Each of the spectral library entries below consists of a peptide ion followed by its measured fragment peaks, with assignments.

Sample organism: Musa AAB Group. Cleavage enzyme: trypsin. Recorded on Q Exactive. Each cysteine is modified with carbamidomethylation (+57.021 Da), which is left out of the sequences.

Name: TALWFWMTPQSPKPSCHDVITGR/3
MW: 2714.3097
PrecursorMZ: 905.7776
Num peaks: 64
225.123 10
226.141 10
241.154 11
242.150 31
272.175 14 LW-CO internal
276.133 9
286.176 52 b3
300.171 21 LW internal
306.160 17
313.162 15
333.188 12 y3
334.148 25
371.193 18
408.224 10
427.235 13
436.220 10
444.260 15 a4
453.244 26
457.251 13
472.255 32 b4
545.341 24 y5
591.329 13 a5
601.307 15 b5-H2O
619.325 22 b5
620.319 21
659.310 11
683.846 10 y12^2
689.367 16
727.371 11 y13^2
735.344 11
765.902 13
766.401 21
787.393 11 b6-H2O
805.395 14 b6
839.920 100 y15^2
852.397 10
890.446 42 y16^2
897.422 11
903.967 13
908.437 13
955.964 43 y17^2
981.442 15
1012.446 18
1049.006 79 y18^2
1077.553 16
1114.032 12 y19-NH3^2
1122.537 88 y19^2
1141.539 39 y10
1159.513 13
1199.533 11
1215.580 24 y20^2
1216.078 40 y20^2 13C
1237.571 17
1245.570 14 b10-NH3
1246.553 40
1295.659 10
1359.634 16
1366.701 19 y12
1367.683 17
1453.719 12 y13
1487.693 11
1530.774 17
1531.808 17
1678.833 13 y15
Probability correct: 0.99

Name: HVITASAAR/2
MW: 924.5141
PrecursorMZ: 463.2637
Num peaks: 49
70.066 13
72.082 18 V immonium
73.047 4
74.061 5 T immonium
84.077 28
86.097 28 L/I immonium
91.058 5
94.818 3
101.071 3
102.055 4
102.493 2
110.071 90 H immonium
112.087 3 R-NH3 immonium
120.080 3
129.102 27
130.086 4
136.076 10
138.066 5
141.102 5
147.112 12
154.963 3
164.118 5
166.061 3
167.055 5
175.118 19 y1
186.187 2
201.122 4
201.794 2
204.134 10
209.139 100 a2
223.063 5
226.018 3
237.134 83 b2
313.804 3
332.207 12 b3-H2O
350.216 6 b3
359.028 52
361.026 10
386.494 3
404.220 4 y4
429.089 19
431.081 5
454.257 3 precursor-H2O^2
461.314 11
475.258 4 y5
576.309 25 y6
592.297 4
689.395 91 y7
788.458 19 y8
Probability correct: 0.99

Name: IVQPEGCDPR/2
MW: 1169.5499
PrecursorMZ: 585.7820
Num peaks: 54
84.058 33
86.096 47 L/I immonium
88.040 2 D immonium
101.071 49 Q immonium
102.055 10 E immonium
110.071 18
112.087 2 R-NH3 immonium
117.102 2
120.081 7
120.358 1
126.055 16
129.102 25
130.081 10
136.075 26
138.054 2
143.701 1
147.113 12
171.095 6
175.119 9 y1
185.164 35 a2
186.146 3
193.098 2
197.128 2
199.071 3
204.087 6
209.091 5
213.159 22 b2
215.139 3
228.135 11 VQ internal
272.171 100 y2
276.166 12
310.175 3
328.146 4
341.218 11 b3
381.211 2
406.805 2
415.677 2 y7^2
417.735 2
470.701 2 y8-H2O^2
491.715 2
504.278 2
548.922 3
559.183 11 PEGCD internal
575.735 2
587.382 4
604.248 6 y5
623.340 3
666.396 2
669.223 12
774.367 2
823.347 10
830.345 49 y7
832.339 3
958.397 6 y8
Probability correct: 0.98

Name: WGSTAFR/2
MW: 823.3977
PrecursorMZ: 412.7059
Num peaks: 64
60.045 6 S immonium
70.062 19
72.081 25
74.084 6
84.070 17
86.097 82
87.067 9
88.041 5
102.055 4
104.053 4
110.071 7
112.087 4 R-NH3 immonium
116.070 3
120.081 51 F immonium
129.102 16
130.070 33
132.080 25
136.075 31
142.097 2
143.118 4
147.113 10
157.096 3
158.092 6 y1-NH3
159.091 93 W immonium
160.092 14
170.060 100
171.068 13
173.128 8
175.119 22 y1
177.102 47
187.113 21
197.129 2
199.086 13
204.133 5
205.096 6
215.125 3
218.149 3
227.081 24
244.131 13
249.159 8
258.159 5
268.107 8
272.172 4
296.103 7
305.162 4 y2-NH3
314.113 5
322.186 7 y2
351.202 4
361.178 2
386.181 4
393.224 12 y3
395.187 20
404.192 34 precursor-NH3^2
475.249 6
494.271 15 y4
508.248 2
537.334 4
551.279 5
581.302 22 y5
620.313 5 y6-H2O
622.315 17
638.324 48 y6
693.327 4
710.404 4
Probability correct: 0.99